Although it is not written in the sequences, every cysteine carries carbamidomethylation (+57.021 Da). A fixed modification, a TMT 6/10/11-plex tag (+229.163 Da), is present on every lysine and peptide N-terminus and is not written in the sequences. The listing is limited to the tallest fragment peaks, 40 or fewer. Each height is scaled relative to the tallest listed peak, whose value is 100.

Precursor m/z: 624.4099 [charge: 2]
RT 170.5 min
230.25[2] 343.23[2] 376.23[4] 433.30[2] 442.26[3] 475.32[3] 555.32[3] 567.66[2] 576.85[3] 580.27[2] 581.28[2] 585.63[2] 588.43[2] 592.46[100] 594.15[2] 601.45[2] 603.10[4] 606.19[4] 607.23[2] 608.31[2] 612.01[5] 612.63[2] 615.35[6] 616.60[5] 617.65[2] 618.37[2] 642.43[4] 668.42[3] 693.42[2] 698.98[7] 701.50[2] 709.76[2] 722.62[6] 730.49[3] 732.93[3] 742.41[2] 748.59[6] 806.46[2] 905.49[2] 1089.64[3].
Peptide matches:
* LVLLM(ox)GK (very likely)
Molecular formula: C52[13C]8H108N10[15N]2O13S
Intensity explained: 15%
Cleavages seen: 6 of 6
Protein's organism: Rattus norvegicus
Precursor neutral mass: 1246.805 Da
Termini: one end was not made by the enzyme
Residues the ladder does not order: none
Matched peaks: 615.35: p-18^2; 376.23: y1; 442.26: b2; 555.32: b3; 668.42: b4; 905.49: y6; 580.27: y3; 693.42: y4; 806.46: y5; 343.23: b1; 433.30: y2

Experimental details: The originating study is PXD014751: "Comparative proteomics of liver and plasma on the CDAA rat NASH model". This sample is of Rattus norvegicus origin. Recorded for this sample: strain: Han Wistar (RjHan:WI); time: 12 weeks on diet; diet: CDAA and CSAA animals mixed in one TMT plex. Enzyme: trypsin. Mass spectrometer Orbitrap Fusion Lumos, fragmentation CID. Low-resolution MS/MS; allow 0.5 m/z on fragment masses.